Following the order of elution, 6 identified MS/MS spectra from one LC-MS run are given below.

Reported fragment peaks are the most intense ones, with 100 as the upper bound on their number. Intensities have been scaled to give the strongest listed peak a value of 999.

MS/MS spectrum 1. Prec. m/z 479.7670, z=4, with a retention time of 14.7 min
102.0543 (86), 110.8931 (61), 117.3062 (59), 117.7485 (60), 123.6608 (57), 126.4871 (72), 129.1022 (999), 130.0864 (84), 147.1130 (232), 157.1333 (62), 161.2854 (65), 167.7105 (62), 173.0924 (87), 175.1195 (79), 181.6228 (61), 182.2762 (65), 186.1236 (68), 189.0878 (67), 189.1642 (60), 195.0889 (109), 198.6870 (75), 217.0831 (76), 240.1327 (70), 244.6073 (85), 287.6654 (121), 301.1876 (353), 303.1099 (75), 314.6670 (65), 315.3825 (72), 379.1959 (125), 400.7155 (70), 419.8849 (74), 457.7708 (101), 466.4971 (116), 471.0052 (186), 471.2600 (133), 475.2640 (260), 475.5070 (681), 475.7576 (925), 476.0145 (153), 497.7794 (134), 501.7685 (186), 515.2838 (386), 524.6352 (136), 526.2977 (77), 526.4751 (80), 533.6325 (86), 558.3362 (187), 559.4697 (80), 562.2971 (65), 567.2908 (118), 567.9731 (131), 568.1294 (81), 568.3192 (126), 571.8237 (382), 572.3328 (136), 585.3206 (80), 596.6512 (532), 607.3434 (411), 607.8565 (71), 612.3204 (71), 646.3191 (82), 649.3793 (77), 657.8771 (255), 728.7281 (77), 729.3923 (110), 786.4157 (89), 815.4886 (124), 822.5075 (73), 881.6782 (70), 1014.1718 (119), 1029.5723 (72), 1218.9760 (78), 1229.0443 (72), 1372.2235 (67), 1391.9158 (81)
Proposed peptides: {"KSEKETAIDVEKKEPGK": "90%"}
Chemical formula: C82H142N22O30; Cleavages seen: 9 of 16; Protein match: Triadin (TRDN, Q13061)
Labelled peaks:
- y1, 147.1130
- y3, 301.1876
- y8++, 457.7708
- y9, 1029.5723
- y9++, 515.2838
- y10++, 571.8237
- y11++, 607.3434
- y12++, 657.8771
- y16+++, 596.6512
- b3++, 173.0924
- y1-H2O, 129.1022
- y1-NH3, 130.0864
- y2-H2O, 186.1236
- b7-NH3++, 379.1959
- parent-H2O++++, 475.2640
- parent-NH3++++, 475.5070
- immonium E, 102.0543
- parent-NH3++++ iso1, 475.7576

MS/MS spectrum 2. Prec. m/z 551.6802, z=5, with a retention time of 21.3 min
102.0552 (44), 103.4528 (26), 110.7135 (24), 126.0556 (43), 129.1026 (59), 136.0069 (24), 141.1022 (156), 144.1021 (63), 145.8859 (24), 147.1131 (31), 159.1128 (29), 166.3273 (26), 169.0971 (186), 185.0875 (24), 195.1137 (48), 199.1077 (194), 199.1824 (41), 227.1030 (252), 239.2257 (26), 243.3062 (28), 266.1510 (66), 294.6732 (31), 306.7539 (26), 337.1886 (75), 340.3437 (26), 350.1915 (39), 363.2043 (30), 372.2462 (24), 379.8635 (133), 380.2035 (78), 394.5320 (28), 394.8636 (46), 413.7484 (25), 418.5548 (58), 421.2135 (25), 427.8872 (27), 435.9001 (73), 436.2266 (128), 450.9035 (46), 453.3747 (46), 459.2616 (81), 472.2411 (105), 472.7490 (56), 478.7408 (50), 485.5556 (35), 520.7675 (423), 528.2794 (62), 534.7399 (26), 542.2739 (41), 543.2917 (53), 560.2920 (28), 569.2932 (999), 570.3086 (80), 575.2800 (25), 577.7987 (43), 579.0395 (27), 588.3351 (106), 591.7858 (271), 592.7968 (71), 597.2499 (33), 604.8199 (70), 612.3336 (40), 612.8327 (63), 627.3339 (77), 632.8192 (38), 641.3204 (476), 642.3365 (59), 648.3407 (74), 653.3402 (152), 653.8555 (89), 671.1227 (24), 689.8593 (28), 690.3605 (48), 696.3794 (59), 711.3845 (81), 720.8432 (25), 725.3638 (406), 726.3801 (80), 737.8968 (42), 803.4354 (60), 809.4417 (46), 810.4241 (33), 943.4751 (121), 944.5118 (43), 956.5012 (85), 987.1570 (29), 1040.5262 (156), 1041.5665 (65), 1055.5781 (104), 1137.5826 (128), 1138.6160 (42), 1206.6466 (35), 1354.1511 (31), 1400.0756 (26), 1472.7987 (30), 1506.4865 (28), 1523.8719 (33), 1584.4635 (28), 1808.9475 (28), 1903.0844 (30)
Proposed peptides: {"PEPTKKEENEVPAPAPPPEEPSKEK": "99%"}
Chemical formula: C121H192N30O43; Cleavages seen: 10 of 24; Protein match: Myosin-binding protein C, slow-type (MYBPC1, Q00872)
Labelled peaks:
- y1, 147.1131
- y5, 588.3351
- y5++, 294.6732
- y8, 943.4751
- y8++, 472.2411
- y9, 1040.5262
- y9++, 520.7675
- y10, 1137.5826
- y10++, 569.2932
- y10+++, 379.8635
- y11++, 604.8199
- y12++, 653.3402
- y12+++, 435.9001
- b2, 227.1030
- b10++, 591.7858
- b10+++, 394.8636
- b11++, 641.3204
- b11+++, 427.8872
- b13++, 725.3638
- y1-H2O, 129.1026
- y6-H2O++, 350.1915
- y10-H2O++, 560.2920
- a2, 199.1077
- internal PA-CO, 141.1022
- internal PA, 169.0971
- internal PP, 195.1137
- internal PAP, 266.1510
- internal PAPA, 337.1886
- internal PAPP, 363.2043
- immonium E, 102.0552

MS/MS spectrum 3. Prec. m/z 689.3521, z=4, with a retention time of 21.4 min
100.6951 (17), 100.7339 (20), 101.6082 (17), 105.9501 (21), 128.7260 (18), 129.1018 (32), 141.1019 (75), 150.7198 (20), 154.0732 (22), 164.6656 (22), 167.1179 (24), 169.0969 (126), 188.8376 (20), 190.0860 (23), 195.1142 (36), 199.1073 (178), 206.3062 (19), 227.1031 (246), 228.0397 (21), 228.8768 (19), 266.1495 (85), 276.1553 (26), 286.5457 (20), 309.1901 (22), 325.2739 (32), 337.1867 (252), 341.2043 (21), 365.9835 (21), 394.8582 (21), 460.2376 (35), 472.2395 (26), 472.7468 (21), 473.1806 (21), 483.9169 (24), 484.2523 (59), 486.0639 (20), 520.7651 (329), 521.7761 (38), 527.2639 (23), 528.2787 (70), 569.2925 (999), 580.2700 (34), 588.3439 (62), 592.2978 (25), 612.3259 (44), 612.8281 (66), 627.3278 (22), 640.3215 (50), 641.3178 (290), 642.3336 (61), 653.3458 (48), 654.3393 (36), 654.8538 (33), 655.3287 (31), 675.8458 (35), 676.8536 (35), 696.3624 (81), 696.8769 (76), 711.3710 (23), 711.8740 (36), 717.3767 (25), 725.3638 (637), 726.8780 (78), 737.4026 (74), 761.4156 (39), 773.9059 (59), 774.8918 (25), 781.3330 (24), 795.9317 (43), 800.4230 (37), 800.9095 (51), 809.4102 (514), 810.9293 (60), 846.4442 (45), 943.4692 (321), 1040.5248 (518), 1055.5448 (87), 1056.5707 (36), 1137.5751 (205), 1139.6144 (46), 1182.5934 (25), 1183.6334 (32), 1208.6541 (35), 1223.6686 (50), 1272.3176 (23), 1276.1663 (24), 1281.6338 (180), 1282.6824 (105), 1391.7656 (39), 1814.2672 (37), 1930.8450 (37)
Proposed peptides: {"PEPTKKEENEVPAPAPPPEEPSKEK": "99%"}
Chemical formula: C121H192N30O43; Cleavages seen: 13 of 24; Protein match: Myosin-binding protein C, slow-type (MYBPC1, Q00872)
Labelled peaks:
- y2, 276.1553
- y5, 588.3439
- y6, 717.3767
- y8, 943.4692
- y8++, 472.2395
- y9, 1040.5248
- y9++, 520.7651
- y10, 1137.5751
- y10++, 569.2925
- y12++, 653.3458
- b2, 227.1031
- b6++, 341.2043
- b9++, 527.2639
- b10+++, 394.8582
- b11, 1281.6338
- b11++, 641.3178
- b12+++, 460.2376
- b13++, 725.3638
- b13+++, 483.9169
- b15++, 809.4102
- y1-H2O, 129.1018
- a2, 199.1073
- internal PA-CO, 141.1019
- internal PP-CO, 167.1179
- internal PA, 169.0969
- internal PP, 195.1142
- internal PAP, 266.1495
- internal PAPA, 337.1867

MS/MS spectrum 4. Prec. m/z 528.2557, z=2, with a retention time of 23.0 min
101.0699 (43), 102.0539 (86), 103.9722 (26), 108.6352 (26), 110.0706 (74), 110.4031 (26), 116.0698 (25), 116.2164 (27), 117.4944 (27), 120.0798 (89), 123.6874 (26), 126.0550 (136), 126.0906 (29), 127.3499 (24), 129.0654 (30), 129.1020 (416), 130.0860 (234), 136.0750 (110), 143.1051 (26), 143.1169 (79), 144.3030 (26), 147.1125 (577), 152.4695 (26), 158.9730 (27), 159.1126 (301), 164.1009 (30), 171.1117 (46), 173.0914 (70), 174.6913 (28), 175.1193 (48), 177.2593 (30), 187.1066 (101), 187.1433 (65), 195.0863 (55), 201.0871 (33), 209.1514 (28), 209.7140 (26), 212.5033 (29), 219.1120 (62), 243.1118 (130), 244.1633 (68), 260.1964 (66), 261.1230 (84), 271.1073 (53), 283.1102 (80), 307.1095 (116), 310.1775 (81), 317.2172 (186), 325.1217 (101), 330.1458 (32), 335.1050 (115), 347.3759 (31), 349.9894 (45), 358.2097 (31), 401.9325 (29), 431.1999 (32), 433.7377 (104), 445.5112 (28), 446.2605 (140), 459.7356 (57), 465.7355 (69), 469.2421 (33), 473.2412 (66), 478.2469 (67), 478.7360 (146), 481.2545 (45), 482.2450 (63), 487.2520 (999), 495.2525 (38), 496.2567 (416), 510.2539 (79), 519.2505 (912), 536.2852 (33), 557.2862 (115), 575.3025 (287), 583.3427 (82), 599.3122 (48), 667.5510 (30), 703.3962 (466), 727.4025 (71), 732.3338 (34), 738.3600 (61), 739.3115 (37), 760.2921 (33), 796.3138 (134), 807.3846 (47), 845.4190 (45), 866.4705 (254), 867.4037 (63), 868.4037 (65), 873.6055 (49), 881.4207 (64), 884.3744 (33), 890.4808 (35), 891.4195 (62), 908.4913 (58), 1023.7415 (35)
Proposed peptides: {"[+42.0106]-M[+15.9949]YKEEGLK": "99%"}
Chemical formula: C46H74N10O16S; Cleavages seen: 7 of 7; Protein match: Solute carrier family 25 member 3 (SLC25A3, Q00325)
Labelled peaks:
- y1, 147.1125
- y2, 260.1964
- y3, 317.2172
- y4, 446.2605
- y5, 575.3025
- y6, 703.3962
- y7++, 433.7377
- b6, 796.3138
- y1-H2O, 129.1020
- y1-NH3, 130.0860
- y5-H2O, 557.2862
- b2-H2O, 335.1050
- a2, 325.1217
- parent-CH4SO++, 496.2567
- parent-H2O++, 519.2505
- immonium E, 102.0539
- immonium Y, 136.0750

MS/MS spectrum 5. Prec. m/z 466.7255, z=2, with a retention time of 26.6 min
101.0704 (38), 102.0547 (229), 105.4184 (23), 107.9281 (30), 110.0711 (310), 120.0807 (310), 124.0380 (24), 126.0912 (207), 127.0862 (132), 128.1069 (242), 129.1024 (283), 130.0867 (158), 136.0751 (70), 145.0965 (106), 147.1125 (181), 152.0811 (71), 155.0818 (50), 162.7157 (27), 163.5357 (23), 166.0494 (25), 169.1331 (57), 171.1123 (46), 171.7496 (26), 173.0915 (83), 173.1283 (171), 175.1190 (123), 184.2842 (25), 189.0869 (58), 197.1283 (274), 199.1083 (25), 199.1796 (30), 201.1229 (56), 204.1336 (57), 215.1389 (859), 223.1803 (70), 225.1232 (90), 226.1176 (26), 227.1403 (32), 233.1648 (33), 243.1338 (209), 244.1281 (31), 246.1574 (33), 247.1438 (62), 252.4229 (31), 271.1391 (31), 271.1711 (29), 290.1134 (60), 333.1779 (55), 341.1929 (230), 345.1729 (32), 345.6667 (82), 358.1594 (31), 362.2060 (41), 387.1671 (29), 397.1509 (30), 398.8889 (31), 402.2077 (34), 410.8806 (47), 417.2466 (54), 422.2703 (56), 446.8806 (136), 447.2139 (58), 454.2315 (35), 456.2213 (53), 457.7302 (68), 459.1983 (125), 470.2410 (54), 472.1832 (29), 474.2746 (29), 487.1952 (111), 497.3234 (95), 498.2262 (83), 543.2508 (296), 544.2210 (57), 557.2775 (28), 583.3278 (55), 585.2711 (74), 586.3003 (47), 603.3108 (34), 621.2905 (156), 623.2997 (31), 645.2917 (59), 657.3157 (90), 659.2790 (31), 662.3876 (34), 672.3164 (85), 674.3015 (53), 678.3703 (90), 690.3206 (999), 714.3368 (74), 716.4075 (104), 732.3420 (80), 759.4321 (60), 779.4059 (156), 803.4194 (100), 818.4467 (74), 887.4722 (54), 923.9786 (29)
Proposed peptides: {"[+42.0106]-SLFSDHGK": "99%"}
Chemical formula: C41H61N11O14; Cleavages seen: 7 of 7; Protein match: Histamine N-methyltransferase (HNMT, P50135)
Labelled peaks:
- y1, 147.1125
- y2, 204.1336
- y3, 341.1929
- y4, 456.2213
- y5, 543.2508
- y6, 690.3206
- y6++, 345.6667
- y7++, 402.2077
- b2, 243.1338
- y1-H2O, 129.1024
- y1-NH3, 130.0867
- y6-H2O, 672.3164
- b2-H2O, 225.1232
- a1, 102.0547
- a2, 215.1389
- a3, 362.2060
- parent-H2O++, 457.7302
- internal FSDH, 487.1952
- immonium H, 110.0711
- immonium F, 120.0807

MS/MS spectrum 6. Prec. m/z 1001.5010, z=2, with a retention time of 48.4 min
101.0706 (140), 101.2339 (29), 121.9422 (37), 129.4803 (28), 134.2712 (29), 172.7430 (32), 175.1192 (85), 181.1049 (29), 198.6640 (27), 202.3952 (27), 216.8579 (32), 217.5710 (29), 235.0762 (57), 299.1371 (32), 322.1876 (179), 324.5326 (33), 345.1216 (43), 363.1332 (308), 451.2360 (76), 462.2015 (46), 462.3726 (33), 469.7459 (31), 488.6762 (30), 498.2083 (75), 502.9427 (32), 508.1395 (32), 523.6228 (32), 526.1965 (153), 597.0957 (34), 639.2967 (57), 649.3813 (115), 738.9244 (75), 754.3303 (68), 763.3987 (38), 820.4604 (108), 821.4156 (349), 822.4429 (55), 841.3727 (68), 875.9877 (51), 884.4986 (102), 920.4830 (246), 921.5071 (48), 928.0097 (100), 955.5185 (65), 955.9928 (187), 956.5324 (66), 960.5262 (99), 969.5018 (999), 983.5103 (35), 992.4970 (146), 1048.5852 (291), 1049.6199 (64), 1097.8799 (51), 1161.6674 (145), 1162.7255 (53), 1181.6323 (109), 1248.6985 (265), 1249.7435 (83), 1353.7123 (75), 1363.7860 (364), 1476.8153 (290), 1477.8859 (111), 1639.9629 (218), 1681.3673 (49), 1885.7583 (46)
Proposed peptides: {"M[+15.9949]SQYLDSLKVGDVVEFR": "99%"}
Chemical formula: C88H140N22O29S; Cleavages seen: 11 of 16; Protein match: NADH-cytochrome b5 reductase 1 (CYB5R1, Q9UHQ9)
Labelled peaks:
- y1, 175.1192
- y2, 322.1876
- y3, 451.2360
- y7, 821.4156
- y8, 920.4830
- y9, 1048.5852
- y10, 1161.6674
- y11, 1248.6985
- y13, 1476.8153
- b2, 235.0762
- b3, 363.1332
- b4, 526.1965
- b3-CH4SO, 299.1371
- b3-H2O, 345.1216
- b4-CH4SO, 462.2015
- parent-CH4SO++, 969.5018
- parent-H2O++, 992.4970
- immonium Q, 101.0706

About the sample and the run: The sample was obtained from Homo sapiens. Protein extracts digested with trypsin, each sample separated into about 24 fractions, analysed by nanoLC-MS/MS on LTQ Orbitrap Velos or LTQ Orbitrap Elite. The digesting enzyme was trypsin. Method used for fragmentation: HCD.